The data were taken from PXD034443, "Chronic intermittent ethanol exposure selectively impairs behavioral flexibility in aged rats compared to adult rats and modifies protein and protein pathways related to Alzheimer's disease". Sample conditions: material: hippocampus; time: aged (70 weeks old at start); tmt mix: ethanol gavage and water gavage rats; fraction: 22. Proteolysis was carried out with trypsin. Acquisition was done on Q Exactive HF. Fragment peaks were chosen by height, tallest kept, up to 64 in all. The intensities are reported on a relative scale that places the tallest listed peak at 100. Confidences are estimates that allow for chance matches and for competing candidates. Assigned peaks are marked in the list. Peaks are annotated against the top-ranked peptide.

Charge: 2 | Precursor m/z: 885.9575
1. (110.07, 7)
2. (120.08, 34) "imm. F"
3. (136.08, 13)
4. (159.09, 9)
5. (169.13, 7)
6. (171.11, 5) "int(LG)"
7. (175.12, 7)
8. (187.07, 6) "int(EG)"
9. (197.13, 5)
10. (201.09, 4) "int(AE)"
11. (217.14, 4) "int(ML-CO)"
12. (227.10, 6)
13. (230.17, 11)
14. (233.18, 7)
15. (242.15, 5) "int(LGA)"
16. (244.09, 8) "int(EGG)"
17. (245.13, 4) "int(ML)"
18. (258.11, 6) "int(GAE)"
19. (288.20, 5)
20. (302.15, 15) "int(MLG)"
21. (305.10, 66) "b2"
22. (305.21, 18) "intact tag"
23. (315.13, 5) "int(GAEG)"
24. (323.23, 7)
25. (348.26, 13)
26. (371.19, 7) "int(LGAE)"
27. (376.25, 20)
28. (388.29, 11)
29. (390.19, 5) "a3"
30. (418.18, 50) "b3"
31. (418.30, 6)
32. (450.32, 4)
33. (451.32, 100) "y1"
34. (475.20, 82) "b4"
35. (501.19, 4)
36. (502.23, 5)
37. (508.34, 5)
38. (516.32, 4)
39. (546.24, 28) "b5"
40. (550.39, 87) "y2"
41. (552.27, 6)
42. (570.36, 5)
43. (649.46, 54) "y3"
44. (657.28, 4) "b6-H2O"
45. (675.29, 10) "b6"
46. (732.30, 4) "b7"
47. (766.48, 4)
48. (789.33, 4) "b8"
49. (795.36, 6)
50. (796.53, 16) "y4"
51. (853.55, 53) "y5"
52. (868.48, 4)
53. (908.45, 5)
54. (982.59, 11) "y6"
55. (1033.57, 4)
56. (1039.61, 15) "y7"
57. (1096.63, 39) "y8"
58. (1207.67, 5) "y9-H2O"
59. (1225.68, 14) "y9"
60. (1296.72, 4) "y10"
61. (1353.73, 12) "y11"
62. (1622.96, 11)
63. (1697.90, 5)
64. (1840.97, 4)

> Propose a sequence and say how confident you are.
  [+42.0106]-MMLGAEGGEGFVVK[+304.2071] | very high

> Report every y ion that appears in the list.
y1, y2, y3, y4, y5, y6, y7, y8, y9, y10 and y11.

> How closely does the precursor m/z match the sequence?
The theoretical m/z is 885.9581, which gives an error of -0.7 ppm.

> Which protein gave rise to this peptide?
Heterogeneous nuclear ribonucleoprotein H (Hnrnph1, Q8VHV7), residues 1 to 14 (shared; other genes: 1).